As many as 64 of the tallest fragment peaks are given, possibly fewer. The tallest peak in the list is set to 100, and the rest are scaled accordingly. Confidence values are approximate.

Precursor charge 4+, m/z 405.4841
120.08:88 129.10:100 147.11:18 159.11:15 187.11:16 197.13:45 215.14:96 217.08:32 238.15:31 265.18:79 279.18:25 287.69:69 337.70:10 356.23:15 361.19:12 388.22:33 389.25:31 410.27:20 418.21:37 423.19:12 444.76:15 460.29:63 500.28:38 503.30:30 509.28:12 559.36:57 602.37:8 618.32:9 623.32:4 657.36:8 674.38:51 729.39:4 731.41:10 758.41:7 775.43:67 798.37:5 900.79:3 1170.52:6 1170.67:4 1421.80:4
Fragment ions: 147.11 y1; 389.25 y3; 460.29 y4; 559.36 y5; 674.38 y6; 337.70 y6++; 775.43 y7; 388.22 y7++; 444.76 y8++; 509.28 y9++; 356.23 b3; 503.30 b4; 602.37 b5; 731.41 b6; 129.10 y1-H2O; 657.36 y6-NH3; 758.41 y7-NH3; 500.28 y9-H2O++; 197.13 int(LT-H2O); 215.14 int(LT); 217.08 int(TD); 361.19 int(NFV); 120.08 F immonium
Interpretation: LKNFVELTDVANKK
P(correct): 99%
Modifications: none
Formula: C73H123N19O22
Calculated monoisotopic mass: 1617.9090 Da
Error: -1.1 ppm
Matched intensity: 71%
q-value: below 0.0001
Protein match: Bifunctional 3'-5' exonuclease/ATP-dependent helicase WRN (WRN, Q14191)
Position in protein: 155-168
Observed mass: 1617.907 Da
Residues whose order the peaks leave open: L1-N3, N12-K13

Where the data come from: Sample source (organism): Homo sapiens. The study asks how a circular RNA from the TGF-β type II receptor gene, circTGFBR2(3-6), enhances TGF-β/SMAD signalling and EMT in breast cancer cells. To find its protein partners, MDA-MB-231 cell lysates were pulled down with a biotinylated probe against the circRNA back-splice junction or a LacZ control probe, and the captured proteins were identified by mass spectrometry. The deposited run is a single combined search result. Conditions of this sample: strain: MDA-MB-231; material: cell lysate; extract: RNA pull-down with biotinylated antisense probe, on-bead tryptic digest. The proteins were cleaved with trypsin. Note that the data were acquired on Orbitrap Exploris 480 with HCD fragmentation.